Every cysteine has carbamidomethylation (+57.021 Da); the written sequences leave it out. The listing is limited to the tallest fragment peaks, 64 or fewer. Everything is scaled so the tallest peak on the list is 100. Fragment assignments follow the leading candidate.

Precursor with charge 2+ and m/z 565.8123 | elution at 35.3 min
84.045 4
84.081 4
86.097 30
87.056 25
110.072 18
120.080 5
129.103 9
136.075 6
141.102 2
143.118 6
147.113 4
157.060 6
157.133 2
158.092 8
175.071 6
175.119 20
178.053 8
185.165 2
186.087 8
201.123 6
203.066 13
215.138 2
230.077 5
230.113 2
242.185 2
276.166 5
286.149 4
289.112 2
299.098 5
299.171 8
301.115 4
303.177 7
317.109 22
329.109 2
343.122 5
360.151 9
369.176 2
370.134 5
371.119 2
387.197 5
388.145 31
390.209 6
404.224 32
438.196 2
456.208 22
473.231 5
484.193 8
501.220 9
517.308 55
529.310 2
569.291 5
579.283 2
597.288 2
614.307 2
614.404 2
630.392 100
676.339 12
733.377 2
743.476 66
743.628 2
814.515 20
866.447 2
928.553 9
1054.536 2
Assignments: immonium Q-NH3 at 84.045 | immonium L/I at 86.097 | immonium N at 87.056 | y1-NH3 at 158.092 | a2 at 175.071 | y1 at 175.119 | NA internal at 186.087 | b2 at 203.066 | IT internal at 215.138 | DN internal at 230.077 | TQ internal at 230.113 | y2-NH3 at 286.149 | a3 at 289.112 | b3-H2O at 299.098 | NAL internal at 299.171 | DNA internal at 301.115 | y2 at 303.177 | b3 at 317.109 | a4 at 360.151 | b4-H2O at 370.134 | b4-NH3 at 371.119 | y3-NH3 at 387.197 | b4 at 388.145 | y3 at 404.224 | y4 at 517.308 | b6-NH3 at 597.288 | y5 at 630.392 | y6 at 743.476 | y7 at 814.515 | y8 at 928.553
Possible peptides:
  SDNALLITQR (0.99)
Elemental formula: C47H83N15O17 | Cleavages seen: 8 of 9 | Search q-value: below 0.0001 | Protein: Isopentenyl-diphosphate Delta-isomerase (idi, A0A9R0UE79) | Measured neutral mass: 1129.610 Da

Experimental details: The sample analysed here came from Amycolatopsis mediterranei S699. Recorded for this sample: material: cells. The digesting enzyme was trypsin. Instrument | Q Exactive.